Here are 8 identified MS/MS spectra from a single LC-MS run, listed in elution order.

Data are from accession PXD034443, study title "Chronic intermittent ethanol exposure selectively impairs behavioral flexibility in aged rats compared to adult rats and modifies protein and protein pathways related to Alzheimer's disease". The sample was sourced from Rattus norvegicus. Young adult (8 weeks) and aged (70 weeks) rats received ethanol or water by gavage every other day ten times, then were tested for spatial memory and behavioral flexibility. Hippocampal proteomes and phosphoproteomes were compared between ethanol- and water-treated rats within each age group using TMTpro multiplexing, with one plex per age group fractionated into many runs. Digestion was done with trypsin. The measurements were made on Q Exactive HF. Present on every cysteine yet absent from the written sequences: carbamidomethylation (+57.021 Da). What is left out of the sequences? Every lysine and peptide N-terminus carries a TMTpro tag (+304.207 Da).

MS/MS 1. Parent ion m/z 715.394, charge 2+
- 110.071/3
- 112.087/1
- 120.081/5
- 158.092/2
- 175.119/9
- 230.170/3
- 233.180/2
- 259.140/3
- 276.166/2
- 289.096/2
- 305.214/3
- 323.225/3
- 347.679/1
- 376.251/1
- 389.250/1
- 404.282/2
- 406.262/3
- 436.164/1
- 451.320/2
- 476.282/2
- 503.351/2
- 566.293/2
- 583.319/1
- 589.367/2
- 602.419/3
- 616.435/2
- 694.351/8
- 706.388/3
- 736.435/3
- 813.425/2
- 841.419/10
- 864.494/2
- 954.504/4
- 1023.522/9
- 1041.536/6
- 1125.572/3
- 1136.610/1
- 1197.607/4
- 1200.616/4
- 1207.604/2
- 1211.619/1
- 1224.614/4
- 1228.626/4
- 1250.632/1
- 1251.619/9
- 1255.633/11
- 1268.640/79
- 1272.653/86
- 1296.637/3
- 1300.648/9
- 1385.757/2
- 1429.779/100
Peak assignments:
- y1 +R, 175.12
- y2 +T, 276.17
- y3 +I, 389.25
- y4 +S, 476.28
- y5 +L, 589.37
- y6 +F, 736.44
- y7 +Q, 864.49
- b1 +T, 406.26
- b2 +C, 566.29
- b3 +Q, 694.35
- b4 +F, 841.42
- b5 +L, 954.50
- b6 +S, 1041.54
- y1-NH3, 158.09
- y2-NH3, 259.14
- b6-H2O, 1023.52
- b7-H2O, 1136.61
- a4, 813.43
- parent-H2O++, 706.39
- parent, 1429.78
- immonium R-NH3, 112.09
- immonium F, 120.08
- intact tag, 305.21
Proposed peptides:
1) TCQFLSITR [secure, 99%]
Elemental formula: C56[13C]7H105N15[15N]2O18S
Explained intensity: 42%
Cleavages seen: 8 of 8
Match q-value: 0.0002
Protein: Required for meiotic nuclear division 1 homolog (Rmnd1, E9PU34)
Neutral mass: 1428.773 Da
Residues whose order the peaks leave open: none

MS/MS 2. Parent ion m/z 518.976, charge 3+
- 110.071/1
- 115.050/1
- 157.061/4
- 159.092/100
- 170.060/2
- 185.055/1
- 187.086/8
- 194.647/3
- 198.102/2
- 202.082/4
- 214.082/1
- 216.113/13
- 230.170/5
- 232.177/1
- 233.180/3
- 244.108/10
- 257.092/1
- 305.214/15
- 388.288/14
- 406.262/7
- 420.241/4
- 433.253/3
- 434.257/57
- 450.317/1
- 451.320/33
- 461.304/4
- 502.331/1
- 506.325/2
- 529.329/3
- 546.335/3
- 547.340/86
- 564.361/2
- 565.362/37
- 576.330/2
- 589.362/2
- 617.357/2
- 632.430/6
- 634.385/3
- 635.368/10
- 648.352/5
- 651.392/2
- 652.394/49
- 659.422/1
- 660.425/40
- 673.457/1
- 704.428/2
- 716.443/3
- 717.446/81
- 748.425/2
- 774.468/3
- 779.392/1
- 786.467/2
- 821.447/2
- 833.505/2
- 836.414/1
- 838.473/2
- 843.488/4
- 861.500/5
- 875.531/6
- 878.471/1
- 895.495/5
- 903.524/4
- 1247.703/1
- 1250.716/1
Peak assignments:
- y1 +K, 451.32
- y2 +N, 565.36
- y3 +S, 652.39
- y4 +W, 838.47
- y5 +G, 895.50
- b1 +E, 434.26
- b2 +I, 547.34
- b3 +I, 660.43
- b4 +G, 717.45
- b5 +W, 903.52
- y3-H2O, 634.39
- y3-NH3, 635.37
- y4-NH3, 821.45
- y5-NH3, 878.47
- b2-H2O, 529.33
- a1, 406.26
- a3, 632.43
- a5, 875.53
- int. SN, 202.08
- int. GW-CO, 216.11
- int. GW, 244.11
- immonium W, 159.09
- intact tag, 305.21
Proposed peptides:
1) EIIGWSNK [secure, 99%]
Elemental formula: C59[13C]14H117N13[15N]4O19
Explained intensity: 83%
Cleavages seen: 7 of 7
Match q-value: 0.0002
Protein: Glutamate decarboxylase 1 (Gad1, P18088)
Neutral mass: 1553.906 Da
Residues whose order the peaks leave open: none

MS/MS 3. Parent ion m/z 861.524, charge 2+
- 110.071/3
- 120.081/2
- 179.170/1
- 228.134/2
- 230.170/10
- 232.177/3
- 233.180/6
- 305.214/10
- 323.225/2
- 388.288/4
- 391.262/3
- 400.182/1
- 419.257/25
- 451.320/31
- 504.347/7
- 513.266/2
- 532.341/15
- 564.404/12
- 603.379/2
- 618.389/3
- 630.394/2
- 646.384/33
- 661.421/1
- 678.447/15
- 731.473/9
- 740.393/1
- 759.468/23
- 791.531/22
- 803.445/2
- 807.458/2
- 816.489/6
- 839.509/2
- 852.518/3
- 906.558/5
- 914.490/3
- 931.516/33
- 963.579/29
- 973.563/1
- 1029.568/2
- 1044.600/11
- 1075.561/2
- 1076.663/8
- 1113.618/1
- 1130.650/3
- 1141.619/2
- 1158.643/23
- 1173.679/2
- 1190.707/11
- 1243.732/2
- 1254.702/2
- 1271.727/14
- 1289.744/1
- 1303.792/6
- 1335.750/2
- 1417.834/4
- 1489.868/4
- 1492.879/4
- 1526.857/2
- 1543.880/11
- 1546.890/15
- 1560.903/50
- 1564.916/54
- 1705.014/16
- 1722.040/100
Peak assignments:
- y1 +K, 451.32
- y2 +I, 564.40
- y3 +N, 678.45
- y4 +L, 791.53
- y5 +D, 906.56
- y6 +G, 963.58
- y7 +I, 1076.66
- y8 +N, 1190.71
- y9 +I, 1303.79
- b1 +N, 419.26
- b2 +I, 532.34
- b3 +N, 646.38
- b4 +I, 759.47
- b5 +G, 816.49
- b6 +D, 931.52
- b7 +L, 1044.60
- b8 +N, 1158.64
- b9 +I, 1271.73
- y3-NH3, 661.42
- y8-NH3, 1173.68
- b6-NH3, 914.49
- b8-NH3, 1141.62
- b9-NH3, 1254.70
- a1, 391.26
- a2, 504.35
- a3, 618.39
- a4, 731.47
- a8, 1130.65
- a9, 1243.73
- parent-H2O++, 852.52
- parent, 1722.04
- int. IN, 228.13
- int. NIGD, 400.18
- intact tag, 305.21
Proposed peptides:
1) NINIGDLNIK [secure, 99%]
Elemental formula: C64[13C]14H134N16[15N]4O22
Explained intensity: 69%
Cleavages seen: 9 of 9
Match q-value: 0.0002
Neutral mass: 1721.033 Da
Residues whose order the peaks leave open: none

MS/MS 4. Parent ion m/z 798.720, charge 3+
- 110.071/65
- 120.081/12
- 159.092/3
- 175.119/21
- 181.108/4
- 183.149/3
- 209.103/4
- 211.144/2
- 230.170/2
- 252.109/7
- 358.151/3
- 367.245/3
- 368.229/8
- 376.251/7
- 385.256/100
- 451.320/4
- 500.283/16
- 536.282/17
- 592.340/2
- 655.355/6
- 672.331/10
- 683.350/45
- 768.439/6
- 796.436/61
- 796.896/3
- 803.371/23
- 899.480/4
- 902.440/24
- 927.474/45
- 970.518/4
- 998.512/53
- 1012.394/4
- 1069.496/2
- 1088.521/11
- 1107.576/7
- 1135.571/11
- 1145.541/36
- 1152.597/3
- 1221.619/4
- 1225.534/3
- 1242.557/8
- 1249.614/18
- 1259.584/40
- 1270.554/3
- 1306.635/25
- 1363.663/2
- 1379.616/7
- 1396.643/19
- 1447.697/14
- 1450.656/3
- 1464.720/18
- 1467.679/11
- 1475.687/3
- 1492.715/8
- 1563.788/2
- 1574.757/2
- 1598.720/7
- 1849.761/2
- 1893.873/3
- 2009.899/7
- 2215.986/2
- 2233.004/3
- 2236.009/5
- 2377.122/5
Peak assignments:
- y1 +R, 175.12
- y3 +PL, 385.26
- y4 +D, 500.28
- y6 +GD, 672.33
- y7 +M, 803.37
- y8 +V, 902.44
- y9 +W, 1088.52
- y10 +G, 1145.54
- y11 +N, 1259.58
- y12 +H, 1396.64
- y13 +A, 1467.68
- y14 +M, 1598.72
- b1 +A, 376.25
- b2 +C, 536.28
- b3 +F, 683.35
- b4 +L, 796.44
- b5 +M, 927.47
- b6 +A, 998.51
- b7 +H, 1135.57
- b8 +N, 1249.61
- b9 +G, 1306.64
- b10 +W, 1492.72
- b15, 2009.90
- y3-H2O, 367.25
- y3-NH3, 368.23
- y11-NH3, 1242.56
- y12-NH3, 1379.62
- y13-NH3, 1450.66
- b10-NH3, 1475.69
- b11-NH3, 1574.76
- a3, 655.36
- a4, 768.44
- a5, 899.48
- a6, 970.52
- a7, 1107.58
- a8, 1221.62
- a10, 1464.72
- int. AH-CO, 181.11
- int. PL-CO, 183.15
- int. AH, 209.10
- int. PL, 211.14
- int. HN, 252.11
- int. NGW, 358.15
- immonium H, 110.07
- immonium F, 120.08
- immonium W, 159.09
Proposed peptides:
1) ACFLMAHNGWVMGDDPLR [secure, 99%]
Elemental formula: C99[13C]7H161N27[15N]2O28S3
Explained intensity: 92%
Cleavages seen: 15 of 17
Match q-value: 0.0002
Protein: Glycogen debranching enzyme (Agl, A6HVA9)
Neutral mass: 2393.138 Da
Residues whose order the peaks leave open: G13-D14, P16-L17

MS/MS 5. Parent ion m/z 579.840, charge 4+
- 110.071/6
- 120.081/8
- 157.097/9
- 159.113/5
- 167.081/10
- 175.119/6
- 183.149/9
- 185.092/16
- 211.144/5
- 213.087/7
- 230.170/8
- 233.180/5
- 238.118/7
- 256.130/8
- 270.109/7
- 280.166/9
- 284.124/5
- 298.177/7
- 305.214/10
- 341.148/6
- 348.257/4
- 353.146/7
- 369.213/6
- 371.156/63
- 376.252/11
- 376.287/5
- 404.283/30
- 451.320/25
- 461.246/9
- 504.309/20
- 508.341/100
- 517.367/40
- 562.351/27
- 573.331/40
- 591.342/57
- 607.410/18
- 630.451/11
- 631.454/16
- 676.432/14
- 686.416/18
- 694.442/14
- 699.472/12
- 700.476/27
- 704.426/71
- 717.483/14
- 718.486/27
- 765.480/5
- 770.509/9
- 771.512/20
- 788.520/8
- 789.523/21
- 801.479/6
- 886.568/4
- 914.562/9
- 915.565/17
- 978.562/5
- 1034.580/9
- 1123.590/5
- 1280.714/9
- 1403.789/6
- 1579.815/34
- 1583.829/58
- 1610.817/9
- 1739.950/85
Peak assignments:
- y1 +K, 451.32
- y2 +G, 508.34
- y3 +V, 607.41
- y4 +S, 694.44
- y5 +A, 765.48
- y8 +GPD, 1034.58
- b1 +A, 376.25
- b2 +Q, 504.31
- b3 +S, 591.34
- b4 +L, 704.43
- b5 +P, 801.48
- b6 +L, 914.56
- y4-H2O, 676.43
- b3-H2O, 573.33
- b4-H2O, 686.42
- a1, 348.26
- a6, 886.57
- int. GPD, 270.11
- int. SLP-H2O, 280.17
- int. PDA, 284.12
- int. SLP, 298.18
- int. AGPD, 341.15
- int. PSLA, 369.21
- int. PDAS, 371.16
- intact tag, 305.21
Proposed peptides:
1) AQSLPLPSLAGPDASVGK [secure, 99%]
Elemental formula: C91[13C]14H176N22[15N]4O31
Explained intensity: 46%
Cleavages seen: 12 of 17
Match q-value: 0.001
Neutral mass: 2315.331 Da
Residues whose order the peaks leave open: P7-A10, G11-D13

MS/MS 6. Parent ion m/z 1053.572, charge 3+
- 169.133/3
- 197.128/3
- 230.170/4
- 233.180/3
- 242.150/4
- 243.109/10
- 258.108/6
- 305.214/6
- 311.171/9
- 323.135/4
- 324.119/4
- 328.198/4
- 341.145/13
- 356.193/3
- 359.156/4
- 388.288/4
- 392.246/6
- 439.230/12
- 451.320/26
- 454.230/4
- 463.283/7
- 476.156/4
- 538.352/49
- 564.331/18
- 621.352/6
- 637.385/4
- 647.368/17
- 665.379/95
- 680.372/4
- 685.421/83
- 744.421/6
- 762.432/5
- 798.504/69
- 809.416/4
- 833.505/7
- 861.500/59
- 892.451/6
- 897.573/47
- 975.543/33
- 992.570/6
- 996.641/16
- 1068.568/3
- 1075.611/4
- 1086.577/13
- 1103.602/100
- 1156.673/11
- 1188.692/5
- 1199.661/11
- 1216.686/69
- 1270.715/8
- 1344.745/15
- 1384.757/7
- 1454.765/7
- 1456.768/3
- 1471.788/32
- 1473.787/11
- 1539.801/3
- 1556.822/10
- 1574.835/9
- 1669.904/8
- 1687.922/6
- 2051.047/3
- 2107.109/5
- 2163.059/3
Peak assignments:
- y1 +K, 451.32
- y2 +S, 538.35
- y3 +F, 685.42
- y4 +I, 798.50
- y5 +V, 897.57
- y6 +V, 996.64
- y7 +C, 1156.67
- y8 +N, 1270.72
- y9 +N, 1384.76
- y10 +S, 1471.79
- b1 +S, 392.25
- b2 +A, 463.28
- b3 +T, 564.33
- b4 +T, 665.38
- b5 +P, 762.43
- b6 +V, 861.50
- b7 +N, 975.54
- b8 +Q, 1103.60
- b9 +I, 1216.69
- b10 +Q, 1344.75
- b11 +E, 1473.79
- b12 +T, 1574.84
- b13 +I, 1687.92
- b17, 2163.06
- y10-NH3, 1454.77
- b4-H2O, 647.37
- b5-H2O, 744.42
- b8-NH3, 1086.58
- b9-NH3, 1199.66
- b11-NH3, 1456.77
- b12-H2O, 1556.82
- b13-H2O, 1669.90
- a4, 637.39
- a6, 833.51
- a8, 1075.61
- a9, 1188.69
- int. PV-CO, 169.13
- int. PV, 197.13
- int. QI, 242.15
- int. NQ, 243.11
- int. QE, 258.11
- int. PVN, 311.17
- int. QET-H2O, 341.15
- int. NQI, 356.19
- int. QET, 359.16
- int. PVNQ, 439.23
- int. SNNC, 476.16
- int. PVNQIQ, 680.37
- intact tag, 305.21
Proposed peptides:
1) SATTPVNQIQETISNNCVVIFSK [secure, 99%]
Elemental formula: C125[13C]14H230N32[15N]4O44S
Explained intensity: 94%
Cleavages seen: 22 of 22
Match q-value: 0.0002
Protein: Glutaredoxin-2, mitochondrial (Glrx2, Q6AXW1)
Neutral mass: 3157.694 Da
Residues whose order the peaks leave open: none

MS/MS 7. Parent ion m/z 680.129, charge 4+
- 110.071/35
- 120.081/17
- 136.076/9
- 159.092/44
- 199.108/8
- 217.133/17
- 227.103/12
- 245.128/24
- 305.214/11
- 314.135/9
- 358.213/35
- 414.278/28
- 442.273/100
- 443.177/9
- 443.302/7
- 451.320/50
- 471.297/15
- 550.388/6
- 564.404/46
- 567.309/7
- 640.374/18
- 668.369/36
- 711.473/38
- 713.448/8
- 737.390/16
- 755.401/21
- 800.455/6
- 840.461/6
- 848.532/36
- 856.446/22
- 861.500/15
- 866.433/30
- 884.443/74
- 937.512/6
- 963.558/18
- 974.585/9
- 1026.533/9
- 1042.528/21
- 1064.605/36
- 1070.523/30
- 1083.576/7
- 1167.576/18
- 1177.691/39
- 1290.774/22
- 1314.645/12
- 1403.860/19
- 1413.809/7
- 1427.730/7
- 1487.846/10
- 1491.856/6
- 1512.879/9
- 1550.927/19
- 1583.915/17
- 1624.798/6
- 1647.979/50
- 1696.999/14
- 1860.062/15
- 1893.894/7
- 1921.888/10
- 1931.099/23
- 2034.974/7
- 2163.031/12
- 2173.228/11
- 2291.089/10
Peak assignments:
- y1 +K, 451.32
- y2 +L, 564.40
- y3 +F, 711.47
- y4 +H, 848.53
- y5 +D, 963.56
- y6 +T, 1064.61
- y7 +I, 1177.69
- y8 +I, 1290.77
- y9 +L, 1403.86
- y10 +F, 1550.93
- y11 +P, 1647.98
- b1 +H, 442.27
- b3 +PE, 668.37
- b4 +S, 755.40
- b5 +E, 884.44
- b6 +W, 1070.52
- b7 +P, 1167.58
- b8 +F, 1314.65
- b9 +L, 1427.73
- b4-H2O, 737.39
- b5-H2O, 866.43
- a1, 414.28
- a3, 640.37
- a5, 856.45
- a6, 1042.53
- int. PE-CO, 199.11
- int. PF-CO, 217.13
- int. PE, 227.10
- int. PF, 245.13
- int. PES, 314.14
- int. PFL, 358.21
- int. PESE, 443.18
- int. PFLI, 471.30
- immonium H, 110.07
- immonium F, 120.08
- immonium W, 159.09
- intact tag, 305.21
Proposed peptides:
1) HPESEWPFLIITDHFLK [secure, 99%]
Elemental formula: C118[13C]14H195N25[15N]4O32
Explained intensity: 80%
Cleavages seen: 15 of 16
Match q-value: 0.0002
Protein: Ataxin-10 (Atxn10, Q9ER24)
Neutral mass: 2716.487 Da
Residues whose order the peaks leave open: P2-E3

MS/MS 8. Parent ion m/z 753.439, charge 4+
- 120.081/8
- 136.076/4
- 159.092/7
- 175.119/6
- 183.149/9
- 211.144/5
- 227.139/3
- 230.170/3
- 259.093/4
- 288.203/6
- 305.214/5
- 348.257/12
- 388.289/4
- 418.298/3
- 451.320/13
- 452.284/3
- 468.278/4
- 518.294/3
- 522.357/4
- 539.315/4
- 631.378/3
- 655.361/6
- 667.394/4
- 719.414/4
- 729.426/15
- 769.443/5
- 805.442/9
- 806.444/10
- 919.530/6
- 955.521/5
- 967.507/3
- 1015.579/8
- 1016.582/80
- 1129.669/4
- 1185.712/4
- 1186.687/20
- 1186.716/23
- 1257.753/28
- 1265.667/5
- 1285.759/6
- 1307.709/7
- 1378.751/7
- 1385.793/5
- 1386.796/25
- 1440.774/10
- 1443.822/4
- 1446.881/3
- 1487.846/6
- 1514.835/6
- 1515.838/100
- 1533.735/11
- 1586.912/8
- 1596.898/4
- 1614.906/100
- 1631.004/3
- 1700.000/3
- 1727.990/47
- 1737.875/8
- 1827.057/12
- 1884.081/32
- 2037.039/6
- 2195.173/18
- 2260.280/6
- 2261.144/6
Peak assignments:
- y1 +R, 175.12
- y2 +I, 288.20
- y4 +TE, 518.29
- y5 +I, 631.38
- y7 +SS, 805.44
- y9 +PL, 1015.58
- y18++, 1129.67
- b1 +F, 452.28
- b2 +S, 539.32
- b5 +VDK, 1185.71
- b7 +AE, 1385.79
- b8 +E, 1514.84
- immonium F, 120.08
- intact tag, 305.21
Proposed peptides:
1) FSVDKAEEVLVGLPLSSITEIR [probable, 90%]
Elemental formula: C124[13C]14H230N28[15N]4O41
Explained intensity: 9%
Cleavages seen: 12 of 21
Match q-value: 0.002
Protein: Synaptosomal-associated protein 47 (Snap47, Q6P6S0)
Neutral mass: 3009.727 Da
Residues whose order the peaks leave open: V3-D4, A6-E7, V9-L13, P14-L15, T19-E20